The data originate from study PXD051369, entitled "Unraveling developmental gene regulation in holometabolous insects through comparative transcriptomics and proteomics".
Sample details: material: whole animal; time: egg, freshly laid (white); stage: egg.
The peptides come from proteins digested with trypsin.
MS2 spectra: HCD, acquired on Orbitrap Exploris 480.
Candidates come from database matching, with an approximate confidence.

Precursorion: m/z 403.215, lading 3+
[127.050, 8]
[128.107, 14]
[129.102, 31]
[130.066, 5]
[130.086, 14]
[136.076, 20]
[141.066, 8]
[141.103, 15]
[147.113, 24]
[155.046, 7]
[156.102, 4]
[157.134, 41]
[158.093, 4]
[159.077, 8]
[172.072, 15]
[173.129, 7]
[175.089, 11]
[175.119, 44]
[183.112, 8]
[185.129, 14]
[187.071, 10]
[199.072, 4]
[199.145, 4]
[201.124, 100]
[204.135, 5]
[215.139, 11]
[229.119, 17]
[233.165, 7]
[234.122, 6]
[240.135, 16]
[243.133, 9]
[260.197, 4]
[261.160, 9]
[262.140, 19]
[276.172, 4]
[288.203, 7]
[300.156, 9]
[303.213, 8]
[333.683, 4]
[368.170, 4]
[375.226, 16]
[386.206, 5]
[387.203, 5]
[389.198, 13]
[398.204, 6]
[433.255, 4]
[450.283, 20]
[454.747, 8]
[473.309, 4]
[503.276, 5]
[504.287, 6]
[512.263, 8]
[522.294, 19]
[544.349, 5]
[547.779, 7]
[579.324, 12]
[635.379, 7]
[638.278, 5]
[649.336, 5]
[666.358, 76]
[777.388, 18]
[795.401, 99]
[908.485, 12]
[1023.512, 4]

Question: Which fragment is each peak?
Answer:
y1 +R 175.12
y2 +K 303.21
y3 +F 450.28
y4 +E 579.32
y5 +S 666.36
y5++ 333.68
y6 +E 795.40
y6++ 398.20
y7 +I 908.49
y7++ 454.75
y8 +D 1023.51
y8++ 512.26
y9++ +A 547.78
b2 +LA 185.13
b3 +D 300.16
y1-NH3 158.09
y3-NH3 433.26
y5-NH3 649.34
y6-H2O 777.39
y6-H2O++ 389.20
a2 157.13
internal-AD-CO 159.08
internal-AD 187.07
internal-DI-CO 201.12
internal-IE-CO 215.14
internal-DI 229.12
internal-IE 243.13
internal-FK 276.17

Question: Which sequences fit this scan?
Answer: LADIESEFKR
P(correct): 99%